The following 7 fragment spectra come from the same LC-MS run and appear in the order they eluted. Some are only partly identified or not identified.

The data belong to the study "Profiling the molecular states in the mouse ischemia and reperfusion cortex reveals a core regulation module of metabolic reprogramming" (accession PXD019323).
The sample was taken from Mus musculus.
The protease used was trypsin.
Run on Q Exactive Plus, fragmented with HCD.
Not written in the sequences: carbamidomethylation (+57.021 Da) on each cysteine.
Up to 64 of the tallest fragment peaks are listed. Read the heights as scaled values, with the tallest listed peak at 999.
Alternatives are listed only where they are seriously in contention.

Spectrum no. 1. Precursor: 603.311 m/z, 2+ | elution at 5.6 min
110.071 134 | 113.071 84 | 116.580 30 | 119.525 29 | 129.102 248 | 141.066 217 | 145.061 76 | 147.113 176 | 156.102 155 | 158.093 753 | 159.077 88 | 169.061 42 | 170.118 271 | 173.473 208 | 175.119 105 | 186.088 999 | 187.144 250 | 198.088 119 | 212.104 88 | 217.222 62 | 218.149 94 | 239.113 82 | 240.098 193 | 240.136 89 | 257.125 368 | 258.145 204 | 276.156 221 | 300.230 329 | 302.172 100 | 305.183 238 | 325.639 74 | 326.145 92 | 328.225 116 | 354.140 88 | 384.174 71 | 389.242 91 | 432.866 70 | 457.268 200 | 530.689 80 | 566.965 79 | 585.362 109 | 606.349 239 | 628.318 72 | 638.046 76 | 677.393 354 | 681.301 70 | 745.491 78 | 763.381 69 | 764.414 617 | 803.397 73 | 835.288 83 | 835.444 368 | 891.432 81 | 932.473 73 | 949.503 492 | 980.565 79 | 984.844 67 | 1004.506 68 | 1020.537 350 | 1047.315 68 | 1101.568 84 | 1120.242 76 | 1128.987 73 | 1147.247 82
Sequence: NAANASASK[hydroxyisobutyryl]SAK
Est. probability: 0.90
Explained peaks: b2 = 186.088 | a2 = 158.093 | y7 = 764.414 | y9 = 949.503 | b3 = 257.125 | y8 = 835.444 | y6 = 677.393 | y10 = 1020.537 | y1-H2O = 129.102 | y5 = 606.349 | y3 = 305.183 | AS-H2O internal = 141.066 | b3-NH3 = 240.098 | y1 = 147.113 | SK[hydroxyisobutyryl] internal = 302.172 | y2 = 218.149 | b4-NH3 = 354.140 | AS internal = 159.077 | b3-H2O = 239.113 | y9-NH3 = 932.473 | b2-NH3 = 169.061

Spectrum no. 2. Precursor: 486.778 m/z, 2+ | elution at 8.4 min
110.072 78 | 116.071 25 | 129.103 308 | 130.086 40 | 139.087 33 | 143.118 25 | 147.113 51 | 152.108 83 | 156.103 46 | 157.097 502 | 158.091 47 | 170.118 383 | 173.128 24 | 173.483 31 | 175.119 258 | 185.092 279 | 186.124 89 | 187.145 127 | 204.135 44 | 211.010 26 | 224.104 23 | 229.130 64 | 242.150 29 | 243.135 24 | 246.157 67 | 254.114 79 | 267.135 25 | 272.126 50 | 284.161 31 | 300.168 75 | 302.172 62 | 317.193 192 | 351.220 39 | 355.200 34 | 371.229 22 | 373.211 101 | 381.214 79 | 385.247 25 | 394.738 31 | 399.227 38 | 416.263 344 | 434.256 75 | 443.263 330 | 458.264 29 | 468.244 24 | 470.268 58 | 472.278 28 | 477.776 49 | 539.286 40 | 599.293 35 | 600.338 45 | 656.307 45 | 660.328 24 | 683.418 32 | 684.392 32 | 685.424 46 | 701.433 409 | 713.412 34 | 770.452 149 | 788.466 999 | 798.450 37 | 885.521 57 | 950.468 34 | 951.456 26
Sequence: SPSK[hydroxyisobutyryl]AVAAR
Est. probability: 0.90
Explained peaks: y7 = 788.466 | a2 = 157.097 | y6 = 701.433 | y4 = 416.263 | y8^2+ = 443.263 | b2 = 185.092 | y1 = 175.119 | y3 = 317.193 | y7-H2O = 770.452 | SK[hydroxyisobutyryl]A internal = 373.211 | b3-H2O = 254.114 | PSK[hydroxyisobutyryl]-H2O internal = 381.214 | y8-H2O^2+ = 434.256 | y3-NH3 = 300.168 | y2 = 246.157 | y2-NH3 = 229.130 | SK[hydroxyisobutyryl] internal = 302.172 | y8 = 885.521 | b3 = 272.126 | parent-H2O^2+ = 477.776 | y1-NH3 = 158.091 | b5-H2O = 539.286 | y6^2+ = 351.220 | PSK[hydroxyisobutyryl] internal = 399.227 | b7-H2O^2+ = 355.200 | y7^2+ = 394.738 | SK[hydroxyisobutyryl]-H2O internal = 284.161 | AVA internal = 242.150 | SK[hydroxyisobutyryl]AV internal = 472.278 | K[hydroxyisobutyryl]AV internal = 385.247 | b4-H2O = 468.244

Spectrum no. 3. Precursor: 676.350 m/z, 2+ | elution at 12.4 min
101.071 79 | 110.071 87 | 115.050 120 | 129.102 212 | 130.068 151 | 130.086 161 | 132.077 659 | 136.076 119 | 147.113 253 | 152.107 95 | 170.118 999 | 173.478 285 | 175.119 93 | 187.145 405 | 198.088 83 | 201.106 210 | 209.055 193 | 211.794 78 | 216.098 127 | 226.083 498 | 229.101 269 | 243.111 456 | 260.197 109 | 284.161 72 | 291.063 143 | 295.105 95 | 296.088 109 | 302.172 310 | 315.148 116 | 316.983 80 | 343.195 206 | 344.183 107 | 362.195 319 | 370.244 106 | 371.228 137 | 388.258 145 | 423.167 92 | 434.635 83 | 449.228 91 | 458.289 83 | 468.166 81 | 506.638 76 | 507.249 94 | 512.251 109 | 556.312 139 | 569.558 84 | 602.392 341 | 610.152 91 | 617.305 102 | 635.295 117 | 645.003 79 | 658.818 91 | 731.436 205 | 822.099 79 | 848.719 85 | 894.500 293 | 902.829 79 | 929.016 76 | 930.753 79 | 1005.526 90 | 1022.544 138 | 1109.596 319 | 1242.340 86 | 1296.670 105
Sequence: NQSQYEK[hydroxyisobutyryl]QLK
Est. probability: 0.90
Explained peaks: b2-NH3 = 226.083 | b2 = 243.111 | y4 = 602.392 | y8 = 1109.596 | y6 = 894.500 | y1 = 147.113 | y1-H2O = 129.102 | y5 = 731.436 | y1-NH3 = 130.086 | y3 = 388.258 | y3-NH3 = 371.228 | Y immonium = 136.076 | y2 = 260.197 | YEK[hydroxyisobutyryl] internal = 507.249 | y7-NH3 = 1005.526 | Q immonium = 101.071

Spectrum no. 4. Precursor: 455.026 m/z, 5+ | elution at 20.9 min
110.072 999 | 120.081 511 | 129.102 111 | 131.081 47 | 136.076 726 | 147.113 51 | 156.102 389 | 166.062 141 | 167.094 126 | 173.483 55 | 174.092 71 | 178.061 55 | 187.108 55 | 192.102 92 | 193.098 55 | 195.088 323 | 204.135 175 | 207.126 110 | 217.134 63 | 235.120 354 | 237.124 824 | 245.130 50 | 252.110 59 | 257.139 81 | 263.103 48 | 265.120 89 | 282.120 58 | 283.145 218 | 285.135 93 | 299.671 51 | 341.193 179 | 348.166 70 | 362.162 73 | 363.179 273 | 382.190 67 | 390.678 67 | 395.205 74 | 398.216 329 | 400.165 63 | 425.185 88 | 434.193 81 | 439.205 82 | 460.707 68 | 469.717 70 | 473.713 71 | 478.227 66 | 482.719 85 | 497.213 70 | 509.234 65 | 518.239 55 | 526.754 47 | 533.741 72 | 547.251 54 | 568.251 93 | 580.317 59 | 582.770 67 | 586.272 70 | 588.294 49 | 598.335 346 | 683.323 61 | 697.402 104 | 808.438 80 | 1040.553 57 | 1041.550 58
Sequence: TYFPHFDVSHGSAQVK[Lactyl]GHGK
Est. probability: 0.40
Close rivals: something unlisted (prob. 0.60)
Explained peaks: H immonium = 110.072 | a2 = 237.124 | Y immonium = 136.076 | F immonium = 120.081 | PH internal = 235.120 | y5 = 598.335 | y4 = 398.216 | HG internal = 195.088 | y3 = 341.193 | y2 = 204.135 | HG-CO internal = 167.094 | y1-H2O = 129.102 | PH-CO internal = 207.126 | y6 = 697.402 | HF internal = 285.135 | b2 = 265.120 | HF-CO internal = 257.139 | y7-NH3 = 808.438 | K[Lactyl]GH internal = 395.205 | PHFD internal = 497.213 | FPH internal = 382.190 | b4 = 509.234 | HFD internal = 400.165 | FP-CO internal = 217.134 | GHG internal = 252.110 | y10 isotope = 1041.550 | SHG internal = 282.120 | y10 = 1040.553 | y2-NH3 = 187.108 | y1 = 147.113 | y5^2+ = 299.671 | FP internal = 245.130 | y16^3+ = 588.294 | FD internal = 263.103

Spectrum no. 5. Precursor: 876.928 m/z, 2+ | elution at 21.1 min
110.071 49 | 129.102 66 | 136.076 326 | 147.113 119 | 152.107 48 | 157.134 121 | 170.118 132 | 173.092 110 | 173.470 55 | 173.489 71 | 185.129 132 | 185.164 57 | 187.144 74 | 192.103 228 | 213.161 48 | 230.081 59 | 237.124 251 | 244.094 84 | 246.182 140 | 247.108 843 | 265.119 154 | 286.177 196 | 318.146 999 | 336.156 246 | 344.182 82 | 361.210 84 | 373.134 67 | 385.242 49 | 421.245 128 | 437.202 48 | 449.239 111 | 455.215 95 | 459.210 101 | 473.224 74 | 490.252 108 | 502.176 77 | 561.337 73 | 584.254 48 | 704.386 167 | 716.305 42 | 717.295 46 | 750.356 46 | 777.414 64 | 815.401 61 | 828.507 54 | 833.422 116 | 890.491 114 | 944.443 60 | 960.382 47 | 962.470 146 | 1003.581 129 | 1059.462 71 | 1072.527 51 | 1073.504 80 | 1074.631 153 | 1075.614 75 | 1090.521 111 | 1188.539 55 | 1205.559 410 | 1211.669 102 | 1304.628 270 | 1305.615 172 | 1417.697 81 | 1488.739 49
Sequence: YTALVDQEEK[hydroxyisobutyryl]EDVK
Est. probability: 0.90
Explained peaks: b3-H2O = 318.146 | b2-H2O = 247.108 | y9 = 1205.559 | Y immonium = 136.076 | y10 = 1304.628 | a2 = 237.124 | b3 = 336.156 | TAL internal = 286.177 | y5 = 704.386 | b2 = 265.119 | y7 = 962.470 | y2 = 246.182 | AL internal = 185.129 | a4 = 421.245 | AL-CO internal = 157.134 | y1 = 147.113 | y6 = 833.422 | b4 = 449.239 | y8 = 1090.521 | TA internal = 173.092 | y4 = 490.252 | K[hydroxyisobutyryl]ED internal = 459.210 | DQ internal = 244.094 | y3 = 361.210 | y3-NH3 = 344.182 | y11 = 1417.697 | y8-NH3 = 1073.504 | DQEE internal = 502.176 | y4-NH3 = 473.224 | DQE internal = 373.134 | y1-H2O = 129.102 | LV-CO internal = 185.164 | y9-NH3 = 1188.539 | y8-H2O = 1072.527 | y12 = 1488.739 | LV internal = 213.161

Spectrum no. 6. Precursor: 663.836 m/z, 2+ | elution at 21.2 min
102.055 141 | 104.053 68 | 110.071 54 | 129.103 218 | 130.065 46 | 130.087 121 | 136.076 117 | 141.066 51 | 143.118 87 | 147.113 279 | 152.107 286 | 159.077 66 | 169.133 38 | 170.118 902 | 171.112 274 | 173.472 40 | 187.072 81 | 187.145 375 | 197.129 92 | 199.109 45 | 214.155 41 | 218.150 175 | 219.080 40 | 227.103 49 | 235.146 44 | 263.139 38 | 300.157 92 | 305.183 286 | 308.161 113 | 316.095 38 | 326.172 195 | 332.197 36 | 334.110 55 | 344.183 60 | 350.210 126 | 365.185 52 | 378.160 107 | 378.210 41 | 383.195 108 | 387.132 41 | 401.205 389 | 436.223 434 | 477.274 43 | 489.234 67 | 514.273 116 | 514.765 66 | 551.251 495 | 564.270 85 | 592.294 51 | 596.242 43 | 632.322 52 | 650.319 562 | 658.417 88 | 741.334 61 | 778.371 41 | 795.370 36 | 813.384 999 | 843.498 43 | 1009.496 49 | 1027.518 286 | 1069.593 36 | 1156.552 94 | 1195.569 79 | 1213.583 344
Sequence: IGEK[hydroxyisobutyryl]YVDMSAK
Est. probability: 0.90
Explained peaks: y7 = 813.384 | y6 = 650.319 | y5 = 551.251 | y4 = 436.223 | GEK[hydroxyisobutyryl] internal = 401.205 | y10 = 1213.583 | y3 = 305.183 | y8 = 1027.518 | y1 = 147.113 | b2 = 171.112 | y1-H2O = 129.103 | EK[hydroxyisobutyryl]-H2O internal = 326.172 | y2 = 218.150 | E immonium = 102.055 | y1-NH3 = 130.087 | Y immonium = 136.076 | GEK[hydroxyisobutyryl]-H2O internal = 383.195 | y9 = 1156.552 | b3 = 300.157 | a2 = 143.118 | GEK[hydroxyisobutyryl]Y internal = 564.270 | GE internal = 187.072 | y10-H2O = 1195.569 | M immonium = 104.053 | SA internal = 159.077 | EK[hydroxyisobutyryl] internal = 344.183 | DMS internal = 334.110 | SA-H2O internal = 141.066 | y8-H2O = 1009.496 | YV-CO internal = 235.146 | K[hydroxyisobutyryl]YV internal = 477.274 | MS internal = 219.080 | YV internal = 263.139 | DMS-H2O internal = 316.095 | y7-H2O = 795.370

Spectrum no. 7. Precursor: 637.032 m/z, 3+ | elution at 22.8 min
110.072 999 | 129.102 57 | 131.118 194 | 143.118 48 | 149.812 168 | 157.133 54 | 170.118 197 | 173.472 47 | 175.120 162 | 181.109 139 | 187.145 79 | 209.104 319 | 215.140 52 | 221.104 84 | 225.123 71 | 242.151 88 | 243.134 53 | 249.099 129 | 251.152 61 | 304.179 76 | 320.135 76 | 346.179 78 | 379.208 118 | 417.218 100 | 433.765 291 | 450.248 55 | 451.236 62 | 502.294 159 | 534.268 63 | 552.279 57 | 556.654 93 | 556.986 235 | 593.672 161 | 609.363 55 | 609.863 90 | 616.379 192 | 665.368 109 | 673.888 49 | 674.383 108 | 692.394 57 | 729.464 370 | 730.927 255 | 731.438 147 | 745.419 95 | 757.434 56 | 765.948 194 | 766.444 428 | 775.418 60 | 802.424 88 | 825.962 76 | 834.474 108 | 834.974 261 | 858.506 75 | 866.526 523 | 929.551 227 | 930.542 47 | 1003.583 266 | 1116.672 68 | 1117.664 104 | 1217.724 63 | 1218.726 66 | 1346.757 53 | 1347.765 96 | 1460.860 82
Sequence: IQHALETIHHLK[hydroxyisobutyryl]NLR
Est. probability: 0.90
Explained peaks: H immonium = 110.072 | y6 = 866.526 | y5 = 729.464 | HA internal = 209.104 | y6^2+ = 433.765 | y7 = 1003.583 | y12^2+ = 765.948 | y4 = 616.379 | y1 = 175.120 | y7^2+ = 502.294 | HA-CO internal = 181.109 | b3 = 379.208 | y10-NH3^2+ = 665.368 | y13^2+ = 834.474 | b12-H2O^2+ = 745.419 | y13^3+ = 556.654 | b2 = 242.151 | TI-CO internal = 187.145 | y13-NH3^2+ = 825.962 | b2-NH3 = 225.123 | y8 = 1116.672 | y9 isotope = 1218.726 | y9 = 1217.724 | IH internal = 251.152 | b7-H2O = 775.418 | y12-NH3^2+ = 757.434 | y9^2+ = 609.363 | b4 = 450.248 | y10 = 1346.757 | LE internal = 243.134 | TI internal = 215.140 | y10^2+ = 673.888